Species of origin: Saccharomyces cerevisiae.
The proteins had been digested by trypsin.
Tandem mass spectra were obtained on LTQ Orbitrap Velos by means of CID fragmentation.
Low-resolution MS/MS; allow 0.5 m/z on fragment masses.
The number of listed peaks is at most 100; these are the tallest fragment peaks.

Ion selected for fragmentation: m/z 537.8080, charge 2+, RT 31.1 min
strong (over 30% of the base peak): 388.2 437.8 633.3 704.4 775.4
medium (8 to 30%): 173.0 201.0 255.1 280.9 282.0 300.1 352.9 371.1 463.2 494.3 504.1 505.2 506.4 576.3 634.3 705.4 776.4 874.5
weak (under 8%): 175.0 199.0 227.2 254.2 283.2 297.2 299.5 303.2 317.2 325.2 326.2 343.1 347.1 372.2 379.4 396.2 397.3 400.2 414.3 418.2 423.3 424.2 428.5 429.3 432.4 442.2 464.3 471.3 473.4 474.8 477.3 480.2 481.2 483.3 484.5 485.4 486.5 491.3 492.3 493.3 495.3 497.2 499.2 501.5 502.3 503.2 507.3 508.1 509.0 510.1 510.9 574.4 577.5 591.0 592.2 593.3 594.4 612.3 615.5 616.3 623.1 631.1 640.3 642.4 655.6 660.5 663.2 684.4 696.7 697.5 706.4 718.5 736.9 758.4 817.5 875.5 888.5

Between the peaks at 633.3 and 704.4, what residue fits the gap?
The spacing comes out at 71.1. That corresponds to alanine (A), residue mass 71.0.

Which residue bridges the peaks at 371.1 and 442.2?
The interval measures 71.1 and matches alanine (A), residue mass 71.0.

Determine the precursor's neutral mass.
Mass (neutral) 1073.601 Da, computed as (m/z − 1.00728) × 2.

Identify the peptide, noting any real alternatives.
SLVAAGLC[+57.0215]KR
Estimated confidence: 99%
Alternatives: none close

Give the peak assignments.
- a2, 173.0
- y1, 175.0
- b2, 201.0
- b3-H2O, 282.0
- b3, 300.1
- y2, 303.2
- y6++, 352.9
- b4, 371.1
- b4 isotope, 372.2
- y7++, 388.2
- b5-H2O, 424.2
- y8++, 437.8
- b5, 442.2
- y3, 463.2
- y3 isotope, 464.3
- y9++, 494.3
- b6, 499.2
- y4, 576.3
- y4 isotope, 577.5
- b7-H2O, 594.4
- b7, 612.3
- y5-NH3, 616.3
- y5, 633.3
- y5 isotope, 634.3
- y6, 704.4
- y6 isotope, 705.4
- y7-NH3, 758.4
- y7, 775.4
- y7 isotope, 776.4
- y8, 874.5
- y8 isotope, 875.5

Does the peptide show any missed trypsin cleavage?
The enzyme failed to cut after K9, giving a count of 1.

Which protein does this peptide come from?
S-adenosylmethionine synthase 2 (SAM2, P19358), residues 293 to 302; number of other genes with the same peptide: 1.

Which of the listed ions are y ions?
y1, y2, y3, y4, y5, y6, y7, y8 and y9.

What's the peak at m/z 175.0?
The signal at m/z 175.0 is annotated y1: the last residue (R), charge 1+.